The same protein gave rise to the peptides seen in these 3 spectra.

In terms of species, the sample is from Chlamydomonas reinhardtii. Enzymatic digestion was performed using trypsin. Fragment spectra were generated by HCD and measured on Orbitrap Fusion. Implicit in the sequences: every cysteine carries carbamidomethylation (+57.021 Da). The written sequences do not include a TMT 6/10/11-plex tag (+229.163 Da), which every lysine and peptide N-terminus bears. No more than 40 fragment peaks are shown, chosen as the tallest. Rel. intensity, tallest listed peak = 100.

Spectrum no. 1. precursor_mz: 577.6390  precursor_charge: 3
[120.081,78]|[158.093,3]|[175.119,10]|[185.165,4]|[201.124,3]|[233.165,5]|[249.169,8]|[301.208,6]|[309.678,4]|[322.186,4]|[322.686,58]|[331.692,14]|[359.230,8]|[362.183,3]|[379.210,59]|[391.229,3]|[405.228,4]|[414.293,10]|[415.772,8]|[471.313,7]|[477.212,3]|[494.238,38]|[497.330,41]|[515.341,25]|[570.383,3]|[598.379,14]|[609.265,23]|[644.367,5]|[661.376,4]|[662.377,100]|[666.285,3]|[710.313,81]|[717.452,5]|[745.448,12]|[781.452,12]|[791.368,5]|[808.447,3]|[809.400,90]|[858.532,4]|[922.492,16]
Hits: {"ALTM[+15.9949]FLVTDDGFR": "99%"}
Annotated peaks:
120.081  immonium F
158.093  y1-NH3+
175.119  y1+
201.124  int VT
301.208  b1+
322.186  y2+
362.183  y3-NH3+
379.210  y3+
414.293  b2+
477.212  y4-NH3+
494.238  y4+
497.330  b3-H2O+
515.341  b3+
598.379  b4-CH4SO+
609.265  y5+
644.367  b4-H2O+
662.377  b4+
710.313  y6+
745.448  b5-CH4SO+
791.368  y7-H2O+
858.532  b6-CH4SO+

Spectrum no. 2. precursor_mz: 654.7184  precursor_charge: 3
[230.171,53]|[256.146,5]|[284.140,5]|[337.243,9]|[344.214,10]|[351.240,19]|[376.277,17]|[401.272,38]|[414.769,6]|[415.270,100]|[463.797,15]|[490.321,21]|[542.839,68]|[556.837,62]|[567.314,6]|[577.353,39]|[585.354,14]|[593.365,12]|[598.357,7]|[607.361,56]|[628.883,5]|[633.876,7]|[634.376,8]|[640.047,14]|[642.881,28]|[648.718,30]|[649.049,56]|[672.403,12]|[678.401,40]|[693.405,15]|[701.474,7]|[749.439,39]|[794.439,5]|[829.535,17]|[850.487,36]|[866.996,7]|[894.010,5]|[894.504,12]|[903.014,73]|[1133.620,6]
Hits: {"NKQPWTATSNK": "99%"}
Annotated peaks:
230.171  tag ion
256.146  int PW-CO
284.140  int PW
344.214  b1+
351.240  b2++
376.277  y1+
415.270  b3++
463.797  b4++
490.321  y2+
556.837  b5++
567.314  y8++
577.353  y3+
598.357  b6-H2O++
607.361  b6++
633.876  b7-H2O++
634.376  b7-H2O++ 13C
642.881  b7++
648.718  precursor-H2O+++
649.049  precursor-NH3+++
678.401  y4+
693.405  b8++
701.474  b2+
749.439  y5+
829.535  b3+
850.487  y6+
1133.620  y8+

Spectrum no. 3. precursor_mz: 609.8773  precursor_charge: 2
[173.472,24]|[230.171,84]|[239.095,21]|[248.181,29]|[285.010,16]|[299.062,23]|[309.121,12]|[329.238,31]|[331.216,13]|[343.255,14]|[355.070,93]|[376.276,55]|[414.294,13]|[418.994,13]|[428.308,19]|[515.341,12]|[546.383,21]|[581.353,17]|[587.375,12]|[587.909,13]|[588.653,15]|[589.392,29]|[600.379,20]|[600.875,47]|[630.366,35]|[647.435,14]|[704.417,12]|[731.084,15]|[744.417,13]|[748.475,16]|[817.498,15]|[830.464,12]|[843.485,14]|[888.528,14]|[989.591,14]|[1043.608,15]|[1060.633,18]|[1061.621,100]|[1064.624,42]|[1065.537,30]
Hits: {"TAIDNVK": "99%"}
Annotated peaks:
230.171  tag ion
331.216  b1+
376.276  y1+
515.341  b3+
589.392  y3+
600.875  precursor-H2O++
630.366  b4+
704.417  y4+
744.417  b5+
817.498  y5+
843.485  b6+
888.528  y6+

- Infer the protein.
  FAS1 domain-containing protein (CHLRE_09g394200v5, A0A2K3DDA0).

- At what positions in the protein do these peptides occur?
  NKQPWTATSNK (52-62), ALTMFLVTDDGFR (63-75), TAIDNVK (342-348).

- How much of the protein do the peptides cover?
  31 of 1496 residues covered (2%).